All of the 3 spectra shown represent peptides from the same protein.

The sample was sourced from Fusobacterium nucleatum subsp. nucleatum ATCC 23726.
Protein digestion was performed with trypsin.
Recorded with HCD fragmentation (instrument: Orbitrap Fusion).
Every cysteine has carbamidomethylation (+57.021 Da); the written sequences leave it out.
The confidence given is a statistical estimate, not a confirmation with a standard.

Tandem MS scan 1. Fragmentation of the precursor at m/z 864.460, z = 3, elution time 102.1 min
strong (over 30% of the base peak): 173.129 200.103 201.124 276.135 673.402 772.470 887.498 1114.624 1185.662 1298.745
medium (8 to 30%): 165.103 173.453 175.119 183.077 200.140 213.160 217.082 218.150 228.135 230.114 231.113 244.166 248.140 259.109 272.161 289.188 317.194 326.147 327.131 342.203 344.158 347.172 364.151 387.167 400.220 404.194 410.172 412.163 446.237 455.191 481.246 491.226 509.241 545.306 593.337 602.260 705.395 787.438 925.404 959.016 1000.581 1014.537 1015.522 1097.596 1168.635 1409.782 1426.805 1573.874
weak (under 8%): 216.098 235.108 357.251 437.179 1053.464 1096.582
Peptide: SLAQFQNTQFQIANLDVKVEAAR
Confidence in the match: confident, 99%
Fragment matches:
y11+ 1185.662
a2+ 173.129
b2+ 201.124
y10+ 1114.624
y12+ 1298.745
y7+ 772.470
y8+ 887.498
int. QF 276.135
int. AQ 200.103
y6+ 673.402
y5+ 545.306
y13+ 1426.805
b3+ 272.161
y4+ 446.237
y9+ 1000.581
y14+ 1573.874
a3+ 244.166
y11++ 593.337
y3+ 317.194
int. QNT 344.158
y1+ 175.119
b4+ 400.220
y11-NH3+ 1168.635
y10-NH3+ 1097.596
y14++ 787.438
int. QFQ 404.194
y13-NH3+ 1409.782
b18-NH3++ 1015.522
int. NL-CO 200.140
int. TQ 230.114
int. FQNT 491.226
int. QF-CO 248.140
y13-NH3++ 705.395
int. QNT-H2O 326.147
y18-NH3++ 1014.537
int. NL 228.135
y17++ 959.016
int. AQF 347.172
y19++ 1096.582
int. NT 216.098

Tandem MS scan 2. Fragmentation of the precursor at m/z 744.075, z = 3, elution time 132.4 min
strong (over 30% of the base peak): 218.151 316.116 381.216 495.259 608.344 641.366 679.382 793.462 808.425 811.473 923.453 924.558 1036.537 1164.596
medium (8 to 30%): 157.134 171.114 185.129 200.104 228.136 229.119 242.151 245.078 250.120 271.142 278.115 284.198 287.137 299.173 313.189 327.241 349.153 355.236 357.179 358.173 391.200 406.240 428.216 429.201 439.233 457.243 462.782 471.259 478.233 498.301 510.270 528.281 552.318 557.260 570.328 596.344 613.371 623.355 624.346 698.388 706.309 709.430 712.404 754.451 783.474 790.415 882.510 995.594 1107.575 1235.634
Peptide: IGIASQALGIAAGALDEAINYAK
Confidence in the match: confident, 99%
Fragment matches:
y8+ 923.453
b9+ 811.473
y4+ 495.259
b7+ 641.366
y6+ 679.382
y5+ 608.344
y7+ 808.425
y3+ 381.216
int. DEA 316.116
y9+ 1036.537
y2+ 218.151
b10+ 924.558
b9-H2O+ 793.462
y11+ 1164.596
int. QA 200.104
int. GIA 242.151
int. ALDE 429.201
int. DE 245.078
y4-NH3+ 478.233
b7-H2O+ 623.355
b8+ 754.451
b4+ 355.236
int. NY 278.115
int. LD 229.119
b11+ 995.594
int. QAL 313.189
b6+ 570.328
int. AIN 299.173
b3+ 284.198
int. ASQ 287.137
int. NYA 349.153
int. IA-CO 157.134
b2+ 171.114
b6-H2O+ 552.318
int. IN 228.136
y12+ 1235.634
int. IA 185.129
a4+ 327.241
int. INY 391.200
int. NY-CO 250.120
y7-H2O+ 790.415
y10+ 1107.575
int. EAIN 428.216
a7+ 613.371
int. ASQA 358.173
a9+ 783.474
int. GALD 357.179
int. AAGA 271.142

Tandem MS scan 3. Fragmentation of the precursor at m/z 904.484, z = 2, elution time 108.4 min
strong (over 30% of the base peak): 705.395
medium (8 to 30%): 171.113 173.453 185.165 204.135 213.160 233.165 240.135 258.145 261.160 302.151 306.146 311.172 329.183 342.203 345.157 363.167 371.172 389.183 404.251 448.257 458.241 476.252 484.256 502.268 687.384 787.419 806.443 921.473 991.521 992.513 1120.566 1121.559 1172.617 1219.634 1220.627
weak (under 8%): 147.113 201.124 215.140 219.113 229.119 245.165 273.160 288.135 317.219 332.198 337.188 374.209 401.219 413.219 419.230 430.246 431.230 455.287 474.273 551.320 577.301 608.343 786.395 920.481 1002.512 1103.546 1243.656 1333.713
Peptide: GISAFIVEANTPGFSIGK
Confidence in the match: confident, 99%
Fragment matches:
y7+ 705.395
y8+ 806.443
int. IVE 342.203
b3-H2O+ 240.135
y4+ 404.251
b4-H2O+ 311.172
int. SAF 306.146
int. IV 213.160
b5+ 476.252
y2+ 204.135
b5-H2O+ 458.241
a5+ 448.257
int. PGFS 389.183
y12+ isotope 1220.627
b3+ 258.145
b2+ 171.113
int. IV-CO 185.165
b4+ 329.183
y11+ isotope 1121.559
int. FI-CO 233.165
int. FI 261.160
y12+ 1219.634
int. PGF 302.151
int. PGFSI 502.268
y11+ 1120.566
y10+ 991.521
y7-H2O+ 687.384
int. VE 229.119
y3+ 317.219
int. SAF-H2O 288.135
int. ISAF 419.230
y1+ 147.113
y5+ 551.320
int. IS 201.124
int. AF 219.113
y9+ 920.481
y6+ 608.343
y11-NH3+ 1103.546
int. AFI 332.198

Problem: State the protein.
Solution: Acyl-CoA dehydrogenase, C-terminal domain protein (bcd2, D5RDU9).

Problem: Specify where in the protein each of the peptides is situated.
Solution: GISAFIVEANTPGFSIGK (182-199), IGIASQALGIAAGALDEAINYAK (246-268), SLAQFQNTQFQIANLDVKVEAAR (276-298).

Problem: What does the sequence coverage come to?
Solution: In residues: 64 of 381, or 17%.